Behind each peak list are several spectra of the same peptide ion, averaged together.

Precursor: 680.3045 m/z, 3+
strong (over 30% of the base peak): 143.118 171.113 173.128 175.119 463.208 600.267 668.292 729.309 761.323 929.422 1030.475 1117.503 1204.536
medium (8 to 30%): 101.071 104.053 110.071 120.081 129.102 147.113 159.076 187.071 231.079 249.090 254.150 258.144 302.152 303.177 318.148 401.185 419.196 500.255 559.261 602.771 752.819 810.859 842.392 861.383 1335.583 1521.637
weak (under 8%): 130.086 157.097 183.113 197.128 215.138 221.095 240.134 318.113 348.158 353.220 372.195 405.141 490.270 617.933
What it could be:
#1 GLM[Oxidation]TVGEMSSTSLEHC[Carbamidomethyl]QR (near certain, 99%)
Modifications: oxidation on M3 and carbamidomethylation on C16 | Chemical formula: C80H135N25O31S3 | Theoretical neutral mass: 2037.8918 Da | Intensity explained: 89% | Bond coverage: 15 of 17 | Order not fixed by the main ion series: G1-L2, G6-E7
Annotated peaks:
101.07 → Imm-Q
104.05 → Imm-M
110.07 → Imm-H
129.10 → int(VG-CO)
143.12 → a2
157.10 → int(VG)
159.08 → int(GE-CO)
171.11 → b2
175.12 → y1
187.07 → int(GE)
221.10 → int(M[Oxidation]T-CO)
231.08 → int(M[Oxidation]T-H2O)
240.13 → int(TVG-H2O)
249.09 → int(M[Oxidation]T)
254.15 → b3-CH4SO
258.14 → int(TVG)
303.18 → y2
318.11 → int(GEM)
318.15 → b3
348.16 → int(M[Oxidation]TV)
401.19 → b4-H2O
405.14 → int(GEMS)
419.20 → b4
463.21 → y3
500.26 → b5-H2O
559.26 → y9++
600.27 → y4
602.77 → y10++
668.29 → y11++
729.31 → y5
761.32 → y13++
810.86 → y14++
842.39 → y6
861.38 → y15++
929.42 → y7
1030.48 → y8
1117.50 → y9
1204.54 → y10
1335.58 → y11
1521.64 → y13

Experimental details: The sample comes from Escherichia coli. Note that fragmentation was by HCD.